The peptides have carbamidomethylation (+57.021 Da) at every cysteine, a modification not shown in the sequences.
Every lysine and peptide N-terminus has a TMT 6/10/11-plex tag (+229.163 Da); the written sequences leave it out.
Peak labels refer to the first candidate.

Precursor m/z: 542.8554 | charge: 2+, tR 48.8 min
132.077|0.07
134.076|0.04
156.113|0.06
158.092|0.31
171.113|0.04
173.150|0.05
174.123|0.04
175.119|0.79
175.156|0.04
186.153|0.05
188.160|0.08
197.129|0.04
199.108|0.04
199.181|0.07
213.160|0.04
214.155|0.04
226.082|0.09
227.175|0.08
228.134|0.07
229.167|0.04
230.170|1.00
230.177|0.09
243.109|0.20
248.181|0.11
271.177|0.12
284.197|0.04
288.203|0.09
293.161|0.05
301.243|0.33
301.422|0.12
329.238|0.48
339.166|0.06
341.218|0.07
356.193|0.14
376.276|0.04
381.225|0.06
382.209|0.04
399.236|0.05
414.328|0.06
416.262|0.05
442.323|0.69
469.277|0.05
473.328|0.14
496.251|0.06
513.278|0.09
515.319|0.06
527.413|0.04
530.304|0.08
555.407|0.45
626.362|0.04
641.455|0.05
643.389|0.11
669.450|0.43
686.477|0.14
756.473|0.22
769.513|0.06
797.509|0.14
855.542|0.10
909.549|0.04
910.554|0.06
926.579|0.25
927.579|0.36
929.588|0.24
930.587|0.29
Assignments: 175.119 y1 +R, 288.203 y2 +L, 416.262 y3 +Q, 530.304 y4 +N, 643.389 y5 +L, 756.473 y6 +L, 329.238 b1 +V, 442.323 b2 +L, 555.407 b3 +L, 669.450 b4 +N, 797.509 b5 +Q, 158.092 y1-NH3, 271.177 y2-NH3, 399.236 y3-NH3, 513.278 y4-NH3, 626.362 y5-NH3, 301.243 a1, 414.328 a2, 527.413 a3, 641.455 a4, 769.513 a5, 199.181 internal-LL-CO, 227.175 internal-LL, 228.134 internal-LN, 243.109 internal-NQ, 341.218 internal-LLN, 356.193 internal-LNQ, 469.277 internal-LLNQ, 230.170 cleaved tag
Call: VLLNQLR
Chance of being right: 0.99
Share of listed intensity explained: 67%; Bonds covered: 6 of 6; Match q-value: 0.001; Stretches of unproven order: none

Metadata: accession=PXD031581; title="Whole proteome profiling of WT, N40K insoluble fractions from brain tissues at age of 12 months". In terms of species, the sample is from Mus musculus. Proteins were proteolysed with trypsin. For these measurements the instrument was Q Exactive HF and fragmentation was done by HCD.